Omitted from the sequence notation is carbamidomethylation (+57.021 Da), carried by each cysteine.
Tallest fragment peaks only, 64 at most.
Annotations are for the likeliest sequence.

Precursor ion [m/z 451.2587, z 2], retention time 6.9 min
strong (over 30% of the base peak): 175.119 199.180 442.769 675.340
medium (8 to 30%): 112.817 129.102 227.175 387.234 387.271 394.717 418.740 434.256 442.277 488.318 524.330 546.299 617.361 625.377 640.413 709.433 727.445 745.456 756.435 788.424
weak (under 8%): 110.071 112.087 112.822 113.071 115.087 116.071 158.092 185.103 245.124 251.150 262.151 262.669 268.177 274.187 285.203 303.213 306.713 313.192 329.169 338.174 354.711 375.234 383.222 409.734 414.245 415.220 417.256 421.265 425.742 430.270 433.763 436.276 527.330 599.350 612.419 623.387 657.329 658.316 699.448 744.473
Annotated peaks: y1 +R 175.12 | y2 +K 303.21 | y3 +N 417.26 | y4 +E 546.30 | y5 +E 675.34 | y5^2 338.17 | y6 +I 788.42 | y6^2 394.72 | b2 +LI 227.18 | y1-17 158.09 | y5-18 657.33 | y5-17 658.32 | y5-18^2 329.17 | a2 199.18 | imm(R-17) 112.09
Peptide: LIEENKR (0.99)
Mods: none
Elemental formula: C38H68N12O13
Calculated mass: 900.5029 Da
Precursor error: -0.0 ppm
Bond coverage: 6 of 6
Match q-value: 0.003
Protein match: Uveal autoantigen with coiled-coil domains and ankyrin repeats (UACA, Q9BZF9)
Position in protein: 584-590
Residues the ladder does not order: none
Likely interfering peptide: KRELISR (2+, m/z 451.28): y2 262.15 | b2 285.20 | y3 375.23 | b3 414.25 | y4 488.32 | b4 527.33 | y5 617.36 | b5 640.41 | b6 727.45

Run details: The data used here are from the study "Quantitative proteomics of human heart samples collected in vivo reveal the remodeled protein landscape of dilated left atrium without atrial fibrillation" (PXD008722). In terms of species, the sample is from Homo sapiens. Sample details: material: right atrium biopsy; clinical group: mitral valve regurgitation; fraction: 12. Proteins were digested with trypsin. Instrument: Q Exactive; fragmentation: HCD.